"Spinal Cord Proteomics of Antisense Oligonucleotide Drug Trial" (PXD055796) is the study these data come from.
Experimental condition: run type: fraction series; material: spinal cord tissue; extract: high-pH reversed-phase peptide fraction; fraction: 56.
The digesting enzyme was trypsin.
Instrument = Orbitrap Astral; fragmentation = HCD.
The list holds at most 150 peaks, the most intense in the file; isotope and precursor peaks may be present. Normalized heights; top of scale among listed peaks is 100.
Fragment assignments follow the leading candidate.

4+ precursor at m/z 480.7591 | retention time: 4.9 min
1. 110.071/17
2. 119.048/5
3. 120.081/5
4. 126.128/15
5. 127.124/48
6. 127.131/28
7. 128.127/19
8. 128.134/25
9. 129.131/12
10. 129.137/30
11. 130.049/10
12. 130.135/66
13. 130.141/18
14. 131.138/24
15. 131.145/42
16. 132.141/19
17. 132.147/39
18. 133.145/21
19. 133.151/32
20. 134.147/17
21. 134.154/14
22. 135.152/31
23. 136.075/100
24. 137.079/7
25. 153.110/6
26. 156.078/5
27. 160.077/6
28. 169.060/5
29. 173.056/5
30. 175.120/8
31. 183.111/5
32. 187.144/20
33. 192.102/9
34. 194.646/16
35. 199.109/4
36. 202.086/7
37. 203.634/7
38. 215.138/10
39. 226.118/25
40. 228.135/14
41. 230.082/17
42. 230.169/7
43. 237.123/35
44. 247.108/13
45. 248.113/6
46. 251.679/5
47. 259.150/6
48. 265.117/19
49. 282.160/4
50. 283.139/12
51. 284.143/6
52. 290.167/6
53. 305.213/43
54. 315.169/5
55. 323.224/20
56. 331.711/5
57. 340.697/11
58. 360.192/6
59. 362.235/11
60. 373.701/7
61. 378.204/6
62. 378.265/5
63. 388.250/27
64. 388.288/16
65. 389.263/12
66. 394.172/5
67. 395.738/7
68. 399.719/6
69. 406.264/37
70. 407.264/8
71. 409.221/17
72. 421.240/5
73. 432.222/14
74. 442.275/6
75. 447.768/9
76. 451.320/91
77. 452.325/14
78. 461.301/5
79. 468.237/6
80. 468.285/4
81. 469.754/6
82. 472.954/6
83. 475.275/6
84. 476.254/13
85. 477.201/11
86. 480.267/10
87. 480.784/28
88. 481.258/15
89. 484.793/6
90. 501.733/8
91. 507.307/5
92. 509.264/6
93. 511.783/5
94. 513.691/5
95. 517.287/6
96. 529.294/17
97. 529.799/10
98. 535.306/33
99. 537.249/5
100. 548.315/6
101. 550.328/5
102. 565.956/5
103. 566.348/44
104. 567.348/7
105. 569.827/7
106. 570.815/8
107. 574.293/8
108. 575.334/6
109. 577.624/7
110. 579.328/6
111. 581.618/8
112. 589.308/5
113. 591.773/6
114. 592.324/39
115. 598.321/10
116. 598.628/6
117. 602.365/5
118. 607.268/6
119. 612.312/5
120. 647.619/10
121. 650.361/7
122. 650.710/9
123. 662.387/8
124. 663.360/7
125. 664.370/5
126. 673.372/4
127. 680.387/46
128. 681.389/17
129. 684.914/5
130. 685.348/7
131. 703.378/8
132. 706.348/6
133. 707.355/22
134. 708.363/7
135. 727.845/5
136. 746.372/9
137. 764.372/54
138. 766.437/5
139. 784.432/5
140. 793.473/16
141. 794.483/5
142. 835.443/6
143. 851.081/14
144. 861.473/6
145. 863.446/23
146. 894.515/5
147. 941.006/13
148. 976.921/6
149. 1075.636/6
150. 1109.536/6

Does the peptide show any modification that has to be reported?
Yes, this peptide has a TMTpro tag on the N-terminus and a TMTpro tag on K12.

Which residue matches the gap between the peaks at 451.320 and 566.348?
The distance between the peaks is 115.028, which fits the residue mass of aspartate (D), 115.027.

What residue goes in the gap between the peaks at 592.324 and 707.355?
The gap is 115.031, which matches aspartate (D), residue mass 115.027.

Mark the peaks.
136.075 = immonium Y, 451.320 = y1, 130.135 = tag reporter, 764.372 = b5, 127.124 = tag reporter, 680.387 = y3, 566.348 = y2, 305.213 = intact tag, 131.145 = tag reporter, 592.324 = b3, 132.147 = tag reporter, 406.264 = b1, 237.123 = internal YT-CO, 535.306 = b2, 133.151 = tag reporter, 135.152 = tag reporter, 129.137 = tag reporter, 127.131 = tag reporter, 128.134 = tag reporter, 131.138 = tag reporter, 863.446 = b6, 707.355 = b4, 133.145 = tag reporter, 187.144 = internal TL-CO, 128.127 = tag reporter, 265.117 = internal YT, 132.141 = tag reporter, 130.141 = tag reporter, 134.147 = tag reporter, 529.294 = y6++, 681.389 = y3 isotope, 793.473 = y4, 126.128 = tag reporter, 228.135 = internal LN, 452.325 = y1 isotope, 134.154 = tag reporter, 247.108 = internal YT-H2O, 476.254 = prec-H2O++++, 129.131 = tag reporter, 340.697 = y3++, 215.138 = internal TL, 529.799 = y6++ isotope, 447.768 = y5++, 746.372 = b5-H2O, 407.264 = b1 isotope, 662.387 = y3-H2O, 567.348 = y2 isotope, 137.079 = immonium Y isotope, 569.827 = y7-H2O++, 708.363 = b4 isotope, 663.360 = y3-NH3, 1109.536 = b8-H2O, 835.443 = a6, 517.287 = b2-H2O, 360.192 = internal YTL-H2O, 378.204 = internal YTL, 894.515 = y5, 507.307 = a2, 173.056 = internal GD, 664.370 = y3-NH3 isotope, 378.265 = a1, 794.483 = y4 isotope

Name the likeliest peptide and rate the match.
{"(tmtpro)-TEGDGVYTLNDK(tmtpro)": "99%"}

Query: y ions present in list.
y1, y2, y3, y4, y5 and y6.

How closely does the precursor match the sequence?
Taking 480.7606 as the calculated m/z, the error equals -3.1 ppm.

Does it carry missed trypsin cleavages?
Count: 0.